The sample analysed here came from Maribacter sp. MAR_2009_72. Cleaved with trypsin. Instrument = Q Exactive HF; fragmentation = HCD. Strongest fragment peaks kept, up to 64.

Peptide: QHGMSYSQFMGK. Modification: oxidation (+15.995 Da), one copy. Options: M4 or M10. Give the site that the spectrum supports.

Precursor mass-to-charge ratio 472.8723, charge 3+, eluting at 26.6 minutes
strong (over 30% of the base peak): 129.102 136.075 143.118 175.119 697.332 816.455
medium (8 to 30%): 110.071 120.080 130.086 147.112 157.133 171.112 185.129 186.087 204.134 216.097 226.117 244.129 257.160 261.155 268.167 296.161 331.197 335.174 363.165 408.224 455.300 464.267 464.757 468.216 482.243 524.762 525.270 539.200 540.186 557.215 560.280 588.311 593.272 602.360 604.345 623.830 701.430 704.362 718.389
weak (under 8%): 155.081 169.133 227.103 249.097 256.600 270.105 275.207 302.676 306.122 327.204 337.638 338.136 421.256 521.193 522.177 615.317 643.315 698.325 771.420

The answer is M4, corresponding to QHGM[Oxidation]SYSQFMGK. Agreement with y3 at 335.174, y4 at 482.243 and y6 at 697.332 is found for M4 but not for M10.

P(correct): 99%
Peak labels:
110.07: imm(H)
120.08: imm(F)
129.10: y1-H2O
130.09: y1-NH3
136.08: imm(Y)
147.11: y1
204.13: y2
249.10: b2-NH3
270.11: b5-H2O 2+
306.12: b3-NH3
335.17: y3
338.14: internal SYS
363.17: internal SQF
482.24: y4
539.20: b5-H2O
540.19: b5-NH3
557.22: b5
593.27: y5-NH3
697.33: y6